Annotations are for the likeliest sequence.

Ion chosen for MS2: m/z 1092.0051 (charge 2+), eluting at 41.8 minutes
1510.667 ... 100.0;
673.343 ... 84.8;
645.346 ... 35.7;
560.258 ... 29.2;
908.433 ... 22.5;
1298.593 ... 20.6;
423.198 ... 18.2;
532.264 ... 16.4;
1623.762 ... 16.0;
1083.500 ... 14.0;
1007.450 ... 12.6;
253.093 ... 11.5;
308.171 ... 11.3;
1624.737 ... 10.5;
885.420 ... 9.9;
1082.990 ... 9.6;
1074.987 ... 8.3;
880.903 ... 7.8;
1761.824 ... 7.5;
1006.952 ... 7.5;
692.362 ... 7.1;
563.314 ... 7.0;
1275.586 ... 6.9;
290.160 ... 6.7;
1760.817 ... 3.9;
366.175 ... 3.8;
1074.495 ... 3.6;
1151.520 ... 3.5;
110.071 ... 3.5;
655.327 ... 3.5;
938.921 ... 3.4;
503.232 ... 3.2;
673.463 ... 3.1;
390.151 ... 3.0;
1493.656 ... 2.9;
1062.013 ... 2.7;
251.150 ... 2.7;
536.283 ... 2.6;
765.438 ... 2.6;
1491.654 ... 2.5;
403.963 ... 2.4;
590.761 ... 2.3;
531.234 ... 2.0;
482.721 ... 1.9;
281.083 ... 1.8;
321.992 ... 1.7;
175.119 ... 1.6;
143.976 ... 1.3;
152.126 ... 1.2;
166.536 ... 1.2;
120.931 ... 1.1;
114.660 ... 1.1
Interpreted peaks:
- y1, 175.119
- y5, 563.314
- y6, 692.362
- y8, 908.433
- y10, 1151.520
- y11, 1298.593
- y13, 1510.667
- y14, 1623.762
- y15, 1760.817
- y15 2+, 880.903
- y17 2+, 1006.952
- b3, 308.171
- b4, 423.198
- b5, 560.258
- b6, 673.343
- b8, 885.420
- b11, 1275.586
- b13, 1491.654
- y9-H2O 2+, 503.232
- y13-NH3, 1493.656
- b3-H2O, 290.160
- b6-H2O, 655.327
- a5, 532.264
- a6, 645.346
- parent-H2O 2+, 1082.990
- parent-NH3 2+, 1083.500
- int. IH, 251.150
- int. HD, 253.093
- int. IHD, 366.175
- int. HDH, 390.151
- immonium H, 110.071
- y17 2+ M+1, 1007.450
- y15 M+1, 1761.824
Best candidate: GIHDHLPDFQDSEETVTSR (very high, 99%)
Molecular formula: C92H139N27O35
Intensity explained: 90%
Cleavages seen: 11 of 18
Taxon: Homo sapiens
Residues whose order the peaks leave open: G1-I2, P7-D8, Q10-D11, S12-E13, T15-S18

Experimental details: In terms of species, the sample is from Homo sapiens. The peptides result from digestion with trypsin. Precursors were fragmented using HCD.